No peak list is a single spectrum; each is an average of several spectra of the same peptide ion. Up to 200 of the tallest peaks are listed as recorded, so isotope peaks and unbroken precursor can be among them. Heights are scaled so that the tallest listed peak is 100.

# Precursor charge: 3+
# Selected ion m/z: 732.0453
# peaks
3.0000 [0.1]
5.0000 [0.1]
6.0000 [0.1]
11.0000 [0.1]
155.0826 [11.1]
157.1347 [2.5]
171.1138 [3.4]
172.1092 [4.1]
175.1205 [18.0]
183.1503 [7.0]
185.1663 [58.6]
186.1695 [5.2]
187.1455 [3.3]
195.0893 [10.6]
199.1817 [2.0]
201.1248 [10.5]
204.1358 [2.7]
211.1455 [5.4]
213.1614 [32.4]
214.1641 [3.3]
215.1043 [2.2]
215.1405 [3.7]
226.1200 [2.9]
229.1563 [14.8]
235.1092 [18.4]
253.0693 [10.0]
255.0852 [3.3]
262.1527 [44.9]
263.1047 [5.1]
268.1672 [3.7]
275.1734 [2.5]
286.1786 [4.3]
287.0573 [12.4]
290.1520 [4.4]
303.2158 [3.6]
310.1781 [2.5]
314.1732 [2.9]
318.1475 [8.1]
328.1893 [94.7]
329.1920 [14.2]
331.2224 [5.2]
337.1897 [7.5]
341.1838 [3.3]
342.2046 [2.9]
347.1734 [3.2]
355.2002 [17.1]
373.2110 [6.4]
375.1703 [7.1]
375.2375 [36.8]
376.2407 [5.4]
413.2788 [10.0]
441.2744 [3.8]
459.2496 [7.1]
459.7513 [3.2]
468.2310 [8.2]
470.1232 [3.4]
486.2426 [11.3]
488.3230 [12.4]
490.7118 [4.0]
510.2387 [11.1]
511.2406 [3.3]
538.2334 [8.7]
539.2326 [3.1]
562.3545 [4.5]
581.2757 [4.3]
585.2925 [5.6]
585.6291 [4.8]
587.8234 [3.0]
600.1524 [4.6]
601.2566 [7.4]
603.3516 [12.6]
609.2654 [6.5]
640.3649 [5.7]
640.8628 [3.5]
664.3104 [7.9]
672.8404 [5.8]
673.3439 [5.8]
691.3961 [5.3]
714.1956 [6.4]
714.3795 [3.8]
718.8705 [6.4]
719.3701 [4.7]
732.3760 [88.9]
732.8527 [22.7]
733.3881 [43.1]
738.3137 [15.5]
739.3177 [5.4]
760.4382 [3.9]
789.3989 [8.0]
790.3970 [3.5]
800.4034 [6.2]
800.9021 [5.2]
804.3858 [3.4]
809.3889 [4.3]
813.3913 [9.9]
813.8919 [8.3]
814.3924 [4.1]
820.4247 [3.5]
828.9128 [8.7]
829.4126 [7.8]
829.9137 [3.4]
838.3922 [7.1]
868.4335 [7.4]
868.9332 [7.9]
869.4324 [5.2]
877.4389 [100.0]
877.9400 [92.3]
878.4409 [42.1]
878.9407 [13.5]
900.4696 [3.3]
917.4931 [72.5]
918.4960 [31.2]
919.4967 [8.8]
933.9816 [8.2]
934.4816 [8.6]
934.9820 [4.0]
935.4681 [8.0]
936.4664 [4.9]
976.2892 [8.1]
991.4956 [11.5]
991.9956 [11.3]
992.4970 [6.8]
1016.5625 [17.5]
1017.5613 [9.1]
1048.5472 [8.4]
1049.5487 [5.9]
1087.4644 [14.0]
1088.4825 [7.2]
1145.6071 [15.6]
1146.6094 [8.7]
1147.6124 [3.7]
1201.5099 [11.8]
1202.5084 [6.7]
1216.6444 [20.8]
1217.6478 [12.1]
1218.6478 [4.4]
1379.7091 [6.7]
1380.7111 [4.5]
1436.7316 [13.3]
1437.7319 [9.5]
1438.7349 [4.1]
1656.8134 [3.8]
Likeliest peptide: LVDLPGYGYAEVPEEMKRK, 0.99
Modifications: none
Chemical formula: C99H156N24O30S
Share of listed intensity explained: 58%
Backbone bonds with an ion: 14 of 18
Source protein: Probable GTP-binding protein EngB (engB, P0A6P7)
Protein positions: 76-94
Peak annotations: 155.08 int(PG), 183.15 int(LP-28), 185.17 a2, 186.17 a2 13C, 211.15 int(LP), 213.16 b2, 214.16 b2 13C, 215.10 int(VD), 235.11 int(YA), 268.17 int(LPG), 303.22 y2, 310.18 b3-18, 318.15 int(PGY), 328.19 b3, 329.19 b3 13C, 375.17 int(PGYG), 413.28 a4, 441.27 b4, 459.25 y7^2+, 459.75 y7^2+ 13C, 538.23 int(PGYGY), 539.23 int(PGYGY) 13C, 562.35 y4, 609.27 int(PGYGYA), 691.40 y5, 718.87 y12^2+, 719.37 y12^2+ 13C, 800.40 y13^2+, 800.90 y13^2+ 13C, 828.91 y14^2+, 829.41 y14^2+ 13C, 829.91 y14^2+ 13C2, 868.43 y15-18^2+, 868.93 y15-18^2+ 13C, 869.43 y15-18^2+ 13C2, 877.44 y15^2+, 877.94 y15^2+ 13C, 878.44 y15^2+ 13C2, 878.94 y15^2+ 13C3, 900.47 y7-17, 917.49 y7, 918.50 y7 13C, 919.50 y7 13C2, 933.98 y16^2+, 934.48 y16^2+ 13C, 934.98 y16^2+ 13C2, 935.47 y16^2+ 13C3, 991.50 y17^2+, 992.00 y17^2+ 13C, 992.50 y17^2+ 13C2, 1016.56 y8, 1017.56 y8 13C, 1145.61 y9, 1146.61 y9 13C, 1147.61 y9 13C2, 1216.64 y10, 1217.65 y10 13C, 1218.65 y10 13C2, 1379.71 y11, 1380.71 y11 13C, 1436.73 y12, 1437.73 y12 13C, 1438.73 y12 13C2, 1656.81 y14

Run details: Sample: Escherichia coli. Note that fragmentation was by HCD.